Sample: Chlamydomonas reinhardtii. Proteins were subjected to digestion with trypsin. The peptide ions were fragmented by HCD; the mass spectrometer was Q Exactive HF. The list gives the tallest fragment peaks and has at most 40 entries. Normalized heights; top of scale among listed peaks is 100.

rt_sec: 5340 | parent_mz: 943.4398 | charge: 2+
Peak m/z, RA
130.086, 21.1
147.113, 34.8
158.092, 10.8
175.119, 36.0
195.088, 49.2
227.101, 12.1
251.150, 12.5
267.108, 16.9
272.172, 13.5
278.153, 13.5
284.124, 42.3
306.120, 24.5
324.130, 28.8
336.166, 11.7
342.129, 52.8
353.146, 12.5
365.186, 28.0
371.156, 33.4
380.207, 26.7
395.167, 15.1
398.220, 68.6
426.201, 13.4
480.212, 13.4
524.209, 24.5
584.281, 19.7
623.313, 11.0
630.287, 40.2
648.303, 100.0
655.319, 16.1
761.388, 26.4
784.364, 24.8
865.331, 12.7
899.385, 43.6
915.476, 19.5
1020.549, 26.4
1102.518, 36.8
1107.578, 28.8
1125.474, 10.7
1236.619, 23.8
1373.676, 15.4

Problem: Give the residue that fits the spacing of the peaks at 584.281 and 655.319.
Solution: The residue mass of alanine (A) is 71.037, which matches the gap of 71.038.

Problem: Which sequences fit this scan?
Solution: FLHGEAEPEDLPADSMK
Confidence in the match: 99%

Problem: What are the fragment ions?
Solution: 648.303 is y6; 398.220 is b3; 342.129 is int. PED; 195.088 is int. HG; 284.124 is int. PAD; 630.287 is y6-H2O; 1102.518 is y10; 147.113 is y1; 371.156 is int. PADS; 324.130 is int. HGE; 365.186 is y3; 380.207 is b3-H2O; 761.388 is y7; 784.364 is b7; 306.120 is int. HGE-H2O; 130.086 is y1-NH3; 584.281 is b5; 655.319 is b6; 395.167 is int. HGEA; 278.153 is y2; 480.212 is y4; 251.150 is int. LH; 227.101 is int. EP